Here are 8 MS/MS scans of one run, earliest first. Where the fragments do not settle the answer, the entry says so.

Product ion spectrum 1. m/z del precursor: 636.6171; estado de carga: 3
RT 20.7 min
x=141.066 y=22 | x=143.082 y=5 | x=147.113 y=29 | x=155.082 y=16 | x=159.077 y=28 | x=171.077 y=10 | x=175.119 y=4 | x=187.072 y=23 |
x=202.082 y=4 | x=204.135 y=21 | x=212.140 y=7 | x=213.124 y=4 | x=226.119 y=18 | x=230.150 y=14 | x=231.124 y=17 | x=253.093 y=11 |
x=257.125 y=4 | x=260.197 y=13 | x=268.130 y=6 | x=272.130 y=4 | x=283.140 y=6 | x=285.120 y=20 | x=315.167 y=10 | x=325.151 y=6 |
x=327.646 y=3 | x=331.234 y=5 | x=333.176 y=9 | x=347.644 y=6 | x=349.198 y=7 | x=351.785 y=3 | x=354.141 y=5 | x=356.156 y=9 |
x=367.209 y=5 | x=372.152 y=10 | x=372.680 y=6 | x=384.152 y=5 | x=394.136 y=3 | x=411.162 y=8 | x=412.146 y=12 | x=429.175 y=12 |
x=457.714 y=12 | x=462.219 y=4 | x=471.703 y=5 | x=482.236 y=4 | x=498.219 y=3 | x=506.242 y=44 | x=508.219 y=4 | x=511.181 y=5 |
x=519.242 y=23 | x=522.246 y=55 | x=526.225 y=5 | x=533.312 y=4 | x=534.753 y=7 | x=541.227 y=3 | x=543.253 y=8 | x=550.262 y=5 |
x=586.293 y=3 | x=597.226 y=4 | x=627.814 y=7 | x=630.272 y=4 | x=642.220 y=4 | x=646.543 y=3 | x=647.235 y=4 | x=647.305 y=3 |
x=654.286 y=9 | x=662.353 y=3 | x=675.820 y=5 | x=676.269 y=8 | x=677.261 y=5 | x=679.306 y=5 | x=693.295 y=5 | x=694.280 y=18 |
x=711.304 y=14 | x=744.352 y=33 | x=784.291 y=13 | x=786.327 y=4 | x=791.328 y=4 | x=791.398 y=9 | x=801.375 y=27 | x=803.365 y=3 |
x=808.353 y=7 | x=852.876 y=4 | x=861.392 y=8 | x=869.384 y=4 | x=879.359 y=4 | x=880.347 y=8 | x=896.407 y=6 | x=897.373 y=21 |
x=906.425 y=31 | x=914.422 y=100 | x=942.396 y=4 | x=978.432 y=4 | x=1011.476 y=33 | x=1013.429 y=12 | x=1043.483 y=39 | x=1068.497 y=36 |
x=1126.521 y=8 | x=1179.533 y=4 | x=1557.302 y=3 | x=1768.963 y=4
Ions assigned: y1 +K at 147.11 | y2 +G at 204.14 | y3 +E at 333.18 | y4 +E at 462.22 | y5 +G at 519.24 | y6 +Q at 647.31 | y7 +P at 744.35 | y7++ at 372.68 | y8 +G at 801.38 | y9 +P(+15.99) at 914.42 | y9++ at 457.71 | y10 +P at 1011.48 | y10++ at 506.24 | y11 +G at 1068.50 | y11++ at 534.75 | y14++ +GPQ at 675.82 | y18++ at 861.39 | b2 +GE at 187.07 | b10 at 897.37 | y3-H2O at 315.17 | y6-NH3 at 630.27 | y9-H2O at 896.41 | y12-NH3 at 1179.53 | y18-NH3++ at 852.88 | b7-H2O at 597.23 | b8-H2O at 694.28 | b10-H2O at 879.36 | b10-NH3 at 880.35 | a2 at 159.08 | internal P(+15.99)G-CO at 143.08 | internal GP at 155.08 | internal P(+15.99)G at 171.08 | internal NS at 202.08 | internal PQ at 226.12 | internal GPP(+15.99) at 268.13 | internal GPQ at 283.14 | internal P(+15.99)GN at 285.12 | internal GPP(+15.99)G at 325.15 | internal NSGP at 356.16 | internal P(+15.99)GNS at 372.15 | internal P(+15.99)GNSG at 429.18 | internal P(+15.99)GNSGP at 526.23 | internal PQGEE at 541.23 | internal PQGPP(+15.99)G at 550.26
Candidate: GEP(+15.99)GNSGPQGPP(+15.99)GPQGEEGK (moderate, 70%); alternatively something else (very weak, 30%)

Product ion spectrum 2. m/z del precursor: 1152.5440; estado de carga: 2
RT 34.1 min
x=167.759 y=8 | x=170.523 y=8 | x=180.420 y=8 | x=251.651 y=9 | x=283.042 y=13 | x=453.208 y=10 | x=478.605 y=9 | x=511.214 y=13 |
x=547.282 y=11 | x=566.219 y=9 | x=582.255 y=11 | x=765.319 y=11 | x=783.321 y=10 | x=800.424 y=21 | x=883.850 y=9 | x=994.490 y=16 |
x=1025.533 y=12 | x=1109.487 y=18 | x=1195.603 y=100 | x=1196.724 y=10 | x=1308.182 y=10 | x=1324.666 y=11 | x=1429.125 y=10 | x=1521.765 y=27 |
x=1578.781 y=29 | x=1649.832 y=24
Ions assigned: y6 at 547.28 | y9 +GPV at 800.42 | y11 +PQ at 1025.53 | y13 +P(+15.99)G at 1195.60 | y17 at 1521.77 | y18 +G at 1578.78 | y19 +A at 1649.83 | y23++ at 994.49 | b10 at 783.32 | b14 at 1109.49 | b7-H2O at 566.22 | b10-H2O at 765.32 | internal P(+15.99)GPQG at 453.21
Candidate: GDSGPP(+15.99)GAAGPTGAP(+15.99)GPQGPVGNTGAK (very weak, 35%); alternatively something else (moderate, 65%)

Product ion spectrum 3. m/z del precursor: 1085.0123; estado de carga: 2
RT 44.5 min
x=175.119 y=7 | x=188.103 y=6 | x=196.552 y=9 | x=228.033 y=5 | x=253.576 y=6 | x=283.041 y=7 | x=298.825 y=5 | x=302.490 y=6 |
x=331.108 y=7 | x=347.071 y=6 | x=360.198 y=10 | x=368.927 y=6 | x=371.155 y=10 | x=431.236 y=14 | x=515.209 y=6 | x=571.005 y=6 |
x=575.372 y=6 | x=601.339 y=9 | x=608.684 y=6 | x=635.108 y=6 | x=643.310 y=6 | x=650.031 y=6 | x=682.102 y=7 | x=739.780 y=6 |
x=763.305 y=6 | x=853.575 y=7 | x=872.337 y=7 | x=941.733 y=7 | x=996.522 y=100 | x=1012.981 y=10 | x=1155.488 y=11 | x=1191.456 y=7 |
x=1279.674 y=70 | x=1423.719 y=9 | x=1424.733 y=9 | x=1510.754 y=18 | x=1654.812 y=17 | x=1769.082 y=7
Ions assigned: y1 +R at 175.12 | y3 +GQ at 360.20 | y4 +A at 431.24 | y6 +GI at 601.34 | y10 at 996.52 | y13 +P(+15.99)GL at 1279.67 | y15 +GS at 1423.72 | y16 +S at 1510.75 | y18 +GS at 1654.81 | y22++ at 1012.98 | b6 at 515.21 | b11-H2O at 872.34 | b14-H2O at 1155.49 | internal P(+15.99)GAE at 371.16 | y15 iso1 at 1424.73
Candidate: GSP(+15.99)GAEGSSGSP(+15.99)GLP(+15.99)GPQGIAGQR (very weak, 35%); alternatively something else (moderate, 65%)

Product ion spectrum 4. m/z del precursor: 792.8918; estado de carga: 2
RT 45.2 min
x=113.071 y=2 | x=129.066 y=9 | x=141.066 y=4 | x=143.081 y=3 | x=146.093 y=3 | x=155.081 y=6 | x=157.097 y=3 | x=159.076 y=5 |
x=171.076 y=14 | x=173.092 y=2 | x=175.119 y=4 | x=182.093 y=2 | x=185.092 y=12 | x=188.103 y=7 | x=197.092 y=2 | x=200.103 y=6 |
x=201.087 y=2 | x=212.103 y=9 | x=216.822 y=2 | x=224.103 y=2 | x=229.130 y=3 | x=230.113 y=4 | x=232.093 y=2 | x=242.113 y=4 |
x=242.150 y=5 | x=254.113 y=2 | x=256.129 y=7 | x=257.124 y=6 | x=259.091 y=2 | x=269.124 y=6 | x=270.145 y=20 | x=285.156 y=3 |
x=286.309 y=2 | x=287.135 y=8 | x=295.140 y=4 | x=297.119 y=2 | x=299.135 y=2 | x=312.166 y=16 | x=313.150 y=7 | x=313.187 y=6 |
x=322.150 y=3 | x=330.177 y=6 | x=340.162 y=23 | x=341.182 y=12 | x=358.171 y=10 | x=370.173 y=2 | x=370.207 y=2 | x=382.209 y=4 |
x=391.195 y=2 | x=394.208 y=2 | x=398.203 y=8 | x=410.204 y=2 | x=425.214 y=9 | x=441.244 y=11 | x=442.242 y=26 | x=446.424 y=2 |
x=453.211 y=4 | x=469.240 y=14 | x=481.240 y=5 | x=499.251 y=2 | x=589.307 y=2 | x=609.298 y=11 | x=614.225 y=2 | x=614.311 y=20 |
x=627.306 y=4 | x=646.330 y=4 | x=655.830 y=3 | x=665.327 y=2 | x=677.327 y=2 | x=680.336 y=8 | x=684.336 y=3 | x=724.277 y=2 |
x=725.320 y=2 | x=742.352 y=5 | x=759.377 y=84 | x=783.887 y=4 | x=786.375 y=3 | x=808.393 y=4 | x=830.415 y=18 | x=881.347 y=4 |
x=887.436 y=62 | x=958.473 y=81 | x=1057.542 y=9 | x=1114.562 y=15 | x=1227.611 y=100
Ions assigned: y1 +R at 175.12 | y4 +P(+15.99)GP at 442.24 | y5 +F at 589.31 | y6 +G at 646.33 | y7 +P(+15.99) at 759.38 | y8 +A at 830.42 | y9 +G at 887.44 | y10 +A at 958.47 | y11 +V at 1057.54 | y12 +G at 1114.56 | y13 +P(+15.99) at 1227.61 | y13++ at 614.31 | b2 +GA at 129.07 | b3 +A at 200.10 | b4 +G at 257.12 | b5 +T at 358.17 | b8 +P(+15.99)GV at 627.31 | y3-NH3 at 312.17 | y4-NH3 at 425.21 | y7-NH3 at 742.35 | y14-H2O++ at 655.83 | y15-H2O++ at 684.34 | b3-H2O at 182.09 | b5-H2O at 340.16 | b6-H2O at 453.21 | b8-H2O at 609.30 | b9-H2O at 680.34 | b11-H2O at 808.39 | a4 at 229.13 | a5 at 330.18 | p-H2O++ at 783.89 | internal GT-H2O at 141.07 | internal AA at 143.08 | internal GP at 155.08 | internal GV at 157.10 | internal GT at 159.08 | internal P(+15.99)G at 171.08 | internal AP(+15.99) at 185.09 | internal AGT-H2O at 212.10 | internal AGT at 230.11 | internal GAP(+15.99) at 242.11 | internal P(+15.99)GV at 270.15 | internal GVAG at 285.16 | internal GAP(+15.99)G at 299.14 | internal AGAP(+15.99) at 313.15 | internal P(+15.99)GVA at 341.18 | internal P(+15.99)GVAG at 398.20 | internal P(+15.99)GVAGA at 469.24
Candidate: GAAGTP(+15.99)GVAGAP(+15.99)GFP(+15.99)GPR (moderate, 70%); alternatively something else (very weak, 30%)

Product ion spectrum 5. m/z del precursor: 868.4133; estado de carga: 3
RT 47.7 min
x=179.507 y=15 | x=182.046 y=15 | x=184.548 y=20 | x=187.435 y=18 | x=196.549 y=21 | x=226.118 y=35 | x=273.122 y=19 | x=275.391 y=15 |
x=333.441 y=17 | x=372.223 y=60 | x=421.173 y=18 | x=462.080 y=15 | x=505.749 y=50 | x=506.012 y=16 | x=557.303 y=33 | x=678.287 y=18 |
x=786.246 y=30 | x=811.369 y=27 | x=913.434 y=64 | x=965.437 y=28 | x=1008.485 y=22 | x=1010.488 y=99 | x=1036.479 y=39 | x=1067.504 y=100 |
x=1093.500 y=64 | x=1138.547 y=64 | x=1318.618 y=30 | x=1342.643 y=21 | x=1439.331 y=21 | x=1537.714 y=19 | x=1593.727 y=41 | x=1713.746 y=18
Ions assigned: y4 at 372.22 | y6 +GQ at 557.30 | y10 at 913.43 | y11 +P at 1010.49 | y11++ at 505.75 | y12 +G at 1067.50 | y13 +A at 1138.55 | y15 +GF at 1342.64 | b3 +GAP at 226.12 | b9 at 811.37 | b11 +GP at 965.44 | b12 +A at 1036.48 | b13 +G at 1093.50 | b16 +PAG at 1318.62 | b19 +FAG at 1593.73 | a12 at 1008.49
Candidate: GAPGDRGEAGPAGPAGFAGPP(+15.99)GADGQPGAK (very weak, 35%); alternatively something else (moderate, 65%)

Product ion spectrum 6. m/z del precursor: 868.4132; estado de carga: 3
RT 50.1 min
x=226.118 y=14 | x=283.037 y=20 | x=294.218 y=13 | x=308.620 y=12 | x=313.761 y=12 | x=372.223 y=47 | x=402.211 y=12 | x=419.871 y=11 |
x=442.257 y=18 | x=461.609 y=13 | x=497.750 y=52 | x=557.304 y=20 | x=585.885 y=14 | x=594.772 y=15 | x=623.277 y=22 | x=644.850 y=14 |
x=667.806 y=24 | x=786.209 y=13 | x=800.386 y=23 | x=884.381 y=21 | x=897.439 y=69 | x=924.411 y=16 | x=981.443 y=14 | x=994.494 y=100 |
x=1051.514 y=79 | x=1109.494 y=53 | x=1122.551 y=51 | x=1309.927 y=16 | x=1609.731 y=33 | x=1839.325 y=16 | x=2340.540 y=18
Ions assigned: y4 at 372.22 | y6 +GQ at 557.30 | y9 +GAD at 800.39 | y10 +P at 897.44 | y11 +P at 994.49 | y11++ at 497.75 | y12 +G at 1051.51 | y13 +A at 1122.55 | b10 at 884.38 | b11 +P at 981.44 | b13 +AG at 1109.49 | b16++ +PAG at 667.81 | b19 +FAG at 1609.73 | b14-H2O++ at 594.77 | internal QP at 226.12
Candidate: GAP(+15.99)GDRGEAGPAGPAGFAGPPGADGQPGAK (very weak, 30%); alternatively something else (moderate, 70%)

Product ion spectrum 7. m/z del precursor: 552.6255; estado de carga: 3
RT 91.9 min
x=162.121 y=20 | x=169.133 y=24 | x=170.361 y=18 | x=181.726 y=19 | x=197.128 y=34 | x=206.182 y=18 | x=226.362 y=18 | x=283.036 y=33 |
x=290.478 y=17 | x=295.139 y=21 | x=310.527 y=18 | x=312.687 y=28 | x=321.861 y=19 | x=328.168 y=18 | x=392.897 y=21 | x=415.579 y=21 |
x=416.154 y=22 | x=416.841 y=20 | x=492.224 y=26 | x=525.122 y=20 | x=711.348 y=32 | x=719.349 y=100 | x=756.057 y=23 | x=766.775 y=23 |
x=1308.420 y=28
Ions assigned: y4 at 492.22 | y7 +GGI at 719.35 | b2 +PV at 197.13 | b3 +M at 328.17 | b7 at 711.35 | a2 at 169.13
Candidate: PVMPNTALIGGINC(+57.02)AK (strong, 90%)

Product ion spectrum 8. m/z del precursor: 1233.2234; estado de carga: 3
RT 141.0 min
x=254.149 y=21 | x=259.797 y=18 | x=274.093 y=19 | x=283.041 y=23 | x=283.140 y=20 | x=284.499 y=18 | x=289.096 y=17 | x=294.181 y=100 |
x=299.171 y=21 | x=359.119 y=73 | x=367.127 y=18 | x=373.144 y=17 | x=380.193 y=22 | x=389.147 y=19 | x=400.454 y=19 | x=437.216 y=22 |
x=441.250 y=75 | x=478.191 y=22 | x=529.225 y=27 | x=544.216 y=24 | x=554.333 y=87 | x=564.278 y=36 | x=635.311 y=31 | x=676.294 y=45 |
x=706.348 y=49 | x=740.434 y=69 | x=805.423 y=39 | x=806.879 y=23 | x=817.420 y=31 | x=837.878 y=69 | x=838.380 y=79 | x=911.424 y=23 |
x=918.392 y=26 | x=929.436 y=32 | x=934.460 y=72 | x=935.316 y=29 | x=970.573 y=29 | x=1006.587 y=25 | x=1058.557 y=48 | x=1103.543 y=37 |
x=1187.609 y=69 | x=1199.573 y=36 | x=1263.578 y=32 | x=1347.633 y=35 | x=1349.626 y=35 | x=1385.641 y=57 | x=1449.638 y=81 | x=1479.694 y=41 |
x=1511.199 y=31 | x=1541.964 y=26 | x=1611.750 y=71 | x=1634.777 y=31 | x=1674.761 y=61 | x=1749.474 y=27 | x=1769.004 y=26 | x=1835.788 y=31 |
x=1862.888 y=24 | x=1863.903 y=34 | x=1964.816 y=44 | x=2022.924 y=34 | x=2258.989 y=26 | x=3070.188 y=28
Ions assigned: y2 +FK at 294.18 | y3 +F at 441.25 | y4 +L at 554.33 | y6 +SV at 740.43 | y9 +M(+15.99)TD at 1103.54 | y10 +C(+57.02) at 1263.58 | y12 +GE at 1449.64 | y14 +PQ at 1674.76 | y14++ at 837.88 | y27++ at 1511.20 | b3 +GIQ at 299.17 | b5 +DD at 529.23 | b6 +F at 676.29 | b9 +PGV at 929.44 | b16 at 1634.78 | b18 +VE at 1862.89 | b19 +C(+57.02) at 2022.92 | y10-CH4SO at 1199.57 | y12-CH4SO at 1385.64 | b9-H2O at 911.42 | internal PGV at 254.15 | internal PQG at 283.14 | internal QDD at 359.12 | internal VEC(+57.02) at 389.15 | internal HLDA at 437.22 | internal PTHLD at 564.28 | internal PTHLDA at 635.31 | y14++ iso1 at 838.38 | b18 iso1 at 1863.90
Candidate: GIQDDFPGVPTHLDAAVEC(+57.02)PQGEC(+57.02)M(+15.99)TDSVLFFK picked at isotope +1 (strong, 85%); alternatively something else (very weak, 15%)

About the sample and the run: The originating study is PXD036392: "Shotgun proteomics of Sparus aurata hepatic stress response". Species of origin: Sparus aurata. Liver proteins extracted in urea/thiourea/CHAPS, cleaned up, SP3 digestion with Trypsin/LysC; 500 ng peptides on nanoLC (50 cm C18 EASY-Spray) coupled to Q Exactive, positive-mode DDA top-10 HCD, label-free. Sample details: material: liver; trial: net handling; time: 45 days. For digestion, trypsin was used. Spectra from Q Exactive.